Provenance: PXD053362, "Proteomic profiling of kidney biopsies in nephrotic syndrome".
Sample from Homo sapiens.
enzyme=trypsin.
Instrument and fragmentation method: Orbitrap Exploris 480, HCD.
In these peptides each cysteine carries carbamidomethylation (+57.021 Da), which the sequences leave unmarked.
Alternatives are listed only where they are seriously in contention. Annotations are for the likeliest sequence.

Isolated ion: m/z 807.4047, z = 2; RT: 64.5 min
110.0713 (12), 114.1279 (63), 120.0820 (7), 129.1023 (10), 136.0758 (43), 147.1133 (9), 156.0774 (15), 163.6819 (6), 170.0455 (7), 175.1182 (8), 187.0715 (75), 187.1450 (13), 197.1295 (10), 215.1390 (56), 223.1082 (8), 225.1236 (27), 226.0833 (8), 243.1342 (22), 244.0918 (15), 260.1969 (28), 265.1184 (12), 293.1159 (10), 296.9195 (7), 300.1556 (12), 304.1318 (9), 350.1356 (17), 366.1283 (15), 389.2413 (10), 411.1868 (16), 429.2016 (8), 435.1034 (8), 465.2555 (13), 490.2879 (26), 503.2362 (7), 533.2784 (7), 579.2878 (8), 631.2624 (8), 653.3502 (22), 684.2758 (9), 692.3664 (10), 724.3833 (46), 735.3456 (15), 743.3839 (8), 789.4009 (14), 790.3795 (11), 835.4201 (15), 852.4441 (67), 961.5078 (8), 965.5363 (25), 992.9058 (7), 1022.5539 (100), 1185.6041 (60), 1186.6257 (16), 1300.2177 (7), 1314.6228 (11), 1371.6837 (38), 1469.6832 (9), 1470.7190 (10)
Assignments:
129.10	y1-18
136.08	imm(Y)
147.11	y1
187.07	internal GE
215.14	a2
225.12	b2-18
243.13	b2
265.12	internal YT
293.12	internal EY
300.16	b3
350.14	internal GEY
389.24	y3
411.19	b4-18
429.20	b4
490.29	y4
653.35	y5
724.38	y6
835.42	y7-17
852.44	y7
965.54	y8
1022.55	y9
1185.60	y10
1371.68	y12
Peptide: ELGEYGLQAYTE(me)VK
ID confidence: uncertain, 45%